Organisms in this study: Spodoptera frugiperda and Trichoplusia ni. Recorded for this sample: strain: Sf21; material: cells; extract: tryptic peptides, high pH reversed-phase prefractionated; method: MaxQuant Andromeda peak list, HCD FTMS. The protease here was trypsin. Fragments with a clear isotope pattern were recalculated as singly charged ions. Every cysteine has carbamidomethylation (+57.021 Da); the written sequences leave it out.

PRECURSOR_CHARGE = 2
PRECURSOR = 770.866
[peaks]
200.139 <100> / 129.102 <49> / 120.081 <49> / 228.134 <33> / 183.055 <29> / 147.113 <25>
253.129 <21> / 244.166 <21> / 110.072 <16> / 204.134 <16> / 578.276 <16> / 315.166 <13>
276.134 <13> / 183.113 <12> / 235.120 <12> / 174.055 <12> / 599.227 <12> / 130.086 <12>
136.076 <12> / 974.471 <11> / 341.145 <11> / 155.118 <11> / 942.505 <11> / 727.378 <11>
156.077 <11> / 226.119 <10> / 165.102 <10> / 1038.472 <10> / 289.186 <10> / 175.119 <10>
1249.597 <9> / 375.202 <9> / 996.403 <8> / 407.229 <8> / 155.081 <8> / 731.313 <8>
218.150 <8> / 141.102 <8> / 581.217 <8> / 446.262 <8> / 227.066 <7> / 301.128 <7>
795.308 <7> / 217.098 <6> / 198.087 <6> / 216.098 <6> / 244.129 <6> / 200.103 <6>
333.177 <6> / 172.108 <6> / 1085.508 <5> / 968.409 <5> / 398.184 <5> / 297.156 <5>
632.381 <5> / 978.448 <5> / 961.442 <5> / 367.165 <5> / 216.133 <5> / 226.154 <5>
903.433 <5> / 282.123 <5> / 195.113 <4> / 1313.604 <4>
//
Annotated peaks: 147.113: y1; 244.166: y2; 407.229: y3; 1038.472: y8; 1313.604: y10; 228.134: b2; 375.202: b3; 129.102: y1-H2O; 130.086: y1-NH3; 226.154: y2-H2O; 903.433: y7-CH4SO; 974.471: y8-CH4SO; 1249.597: y10-CH4SO; 200.139: a2; 398.184: internal HYP; 110.072: immonium H; 120.081: immonium F; 136.076: immonium Y
Top candidate: NIFQAEFM(+15.99)HYPK, probability 0.99
Bond coverage: 6 of 11
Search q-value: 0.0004
Precursor neutral mass: 1539.717 Da